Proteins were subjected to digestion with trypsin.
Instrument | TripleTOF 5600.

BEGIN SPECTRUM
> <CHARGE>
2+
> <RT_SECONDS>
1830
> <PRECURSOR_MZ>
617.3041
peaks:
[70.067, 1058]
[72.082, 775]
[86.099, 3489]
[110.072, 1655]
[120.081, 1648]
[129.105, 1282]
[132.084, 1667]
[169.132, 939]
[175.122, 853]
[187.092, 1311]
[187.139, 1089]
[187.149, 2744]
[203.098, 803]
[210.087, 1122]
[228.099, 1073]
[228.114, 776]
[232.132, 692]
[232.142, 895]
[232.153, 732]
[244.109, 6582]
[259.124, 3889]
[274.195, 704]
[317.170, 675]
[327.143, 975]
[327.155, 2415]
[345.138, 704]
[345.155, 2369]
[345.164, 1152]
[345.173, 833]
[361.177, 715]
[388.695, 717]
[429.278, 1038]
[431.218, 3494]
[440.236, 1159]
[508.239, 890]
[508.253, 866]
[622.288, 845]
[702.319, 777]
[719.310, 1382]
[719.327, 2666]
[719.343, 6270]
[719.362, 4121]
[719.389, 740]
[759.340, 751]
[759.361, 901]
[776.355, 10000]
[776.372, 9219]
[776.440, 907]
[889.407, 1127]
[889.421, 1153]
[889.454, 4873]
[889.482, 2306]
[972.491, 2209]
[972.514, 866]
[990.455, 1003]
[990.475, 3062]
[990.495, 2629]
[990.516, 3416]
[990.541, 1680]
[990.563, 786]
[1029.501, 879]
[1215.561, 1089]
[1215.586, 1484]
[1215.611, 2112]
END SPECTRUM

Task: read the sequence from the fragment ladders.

Given a precursor m/z of 617.3041 and a charge of 2+, the neutral mass equals 1232.594 Da.

The y ions, taken from the C-terminus, build up from water plus a proton (19.018):
y1 175.122: +156.104 = R
y2 232.142: +57.020 = G
y3 361.177: +129.035 = E
y4 508.253: +147.076 = F
y5 622.288: +114.035 = N
y6 719.343: +97.055 = P
y7 776.372: +57.029 = G
y8 889.454: +113.082 = L/I
y9 990.495: +101.041 = T
Subtract the last y ion from the whole peptide (MH+): 243.11 = maybe D + K, or G + W; order not shown

Series: b; read from: N-terminus; start: a proton (1.007):
b2 244.109: +243.102 = maybe D + Q, or E + N, or G + W; order not shown
b3 345.155: +101.046 = T

Sequence with mass gaps: {243.102}TLGPNFEGR. Each L may be isoleucine.

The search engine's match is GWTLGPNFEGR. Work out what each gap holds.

GW weighs 243.101, for the gap of 243.102.
Its calculated mass is 1232.594 Da, and the precursor gives 1232.594.

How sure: 99%
Peak identities:
* 70.067 = imm. P
* 86.099 = imm. L/I
* 120.081 = imm. F
* 175.122 = y1
* 232.142 = y2
* 244.109 = b2
* 327.143 = b3-H2O
* 345.155 = b3
* 361.177 = y3
* 388.695 = y7++
* 440.236 = b4-H2O
* 508.253 = y4
* 622.288 = y5
* 702.319 = y6-NH3
* 719.343 = y6
* 759.340 = y7-NH3
* 776.372 = y7
* 889.454 = y8
* 972.491 = y9-H2O
* 990.495 = y9